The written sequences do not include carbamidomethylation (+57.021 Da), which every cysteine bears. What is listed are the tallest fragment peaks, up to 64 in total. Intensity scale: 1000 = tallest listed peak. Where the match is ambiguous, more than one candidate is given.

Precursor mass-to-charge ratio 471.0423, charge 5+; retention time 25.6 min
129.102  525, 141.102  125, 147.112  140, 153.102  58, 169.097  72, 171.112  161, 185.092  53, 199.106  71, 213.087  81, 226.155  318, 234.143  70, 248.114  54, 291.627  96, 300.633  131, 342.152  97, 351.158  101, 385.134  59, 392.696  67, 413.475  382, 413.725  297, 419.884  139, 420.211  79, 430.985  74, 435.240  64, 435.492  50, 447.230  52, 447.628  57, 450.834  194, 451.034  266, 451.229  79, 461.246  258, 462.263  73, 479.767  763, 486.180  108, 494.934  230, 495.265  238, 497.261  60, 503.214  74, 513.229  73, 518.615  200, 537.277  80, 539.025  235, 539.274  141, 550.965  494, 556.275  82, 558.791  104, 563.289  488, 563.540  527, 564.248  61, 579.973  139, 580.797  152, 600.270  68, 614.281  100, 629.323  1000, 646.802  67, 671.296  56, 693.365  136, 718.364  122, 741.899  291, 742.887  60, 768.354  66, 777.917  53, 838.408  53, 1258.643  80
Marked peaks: y1 +K = 147.11, y2 +S = 234.14, y9++ = 479.77, y10++ +D = 537.28, y11++ +S = 580.80, y12++ +P = 629.32, y12+++ = 419.88, y13++ +K = 693.37, y14++ +P = 741.90, y14+++ = 494.93, y15+++ +A = 518.62, y16+++ +P = 550.97, y17+++ +S = 579.97, y21+++ = 718.36, y22^5 +P = 450.83, b2 +TP = 199.11, b5 +DGN[Deamidated] = 486.18, b6 +K = 614.28, b7++ +S = 351.16, y1-H2O = 129.10, b7-H2O++ = 342.15, a2 = 171.11, int(PA-CO) = 141.10, int(PA) = 169.10, int(SP) = 185.09, int(PD) = 213.09, int(PK) = 226.16, int(PDGN[Deamidated]) = 385.13, int(PDGN[Deamidated]K) = 513.23, y22^5 isotope = 451.03, y14+++ isotope = 495.27
Best candidate: TPDGN[Deamidated]KSPAPKPSDLRPGDVSSK [99%]
Molecular formula: C99H163N29O37; Calculated mass: 2350.1765 Da; Error: -0.6 ppm; Explained intensity: 61%; Bond coverage: 14 of 22; Order taken from the database: D3-N5, L15-S21

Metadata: Origin (species): Homo sapiens. The peptides come from proteins digested with trypsin. These are HCD spectra.